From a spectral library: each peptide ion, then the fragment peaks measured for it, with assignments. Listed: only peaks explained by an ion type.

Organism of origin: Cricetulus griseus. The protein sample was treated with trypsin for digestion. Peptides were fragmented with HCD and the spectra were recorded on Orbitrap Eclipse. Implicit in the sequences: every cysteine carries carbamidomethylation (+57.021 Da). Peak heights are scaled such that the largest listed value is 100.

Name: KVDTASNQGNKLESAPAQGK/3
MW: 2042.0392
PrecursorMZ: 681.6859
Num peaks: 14
204.134 44 y2
343.199 16 b3
500.283 53 y5
515.291 15 b5
620.329 14 b12-NH3 2+
658.354 27 y7
676.012 64 precursor-NH3 3+
787.393 36 y8
842.411 16 y17-NH3 2+
850.930 27 y17 2+
900.469 49 y9
908.445 100 y18 2+
949.467 18 y19-NH3 2+
957.981 56 y19 2+
ID confidence: 0.99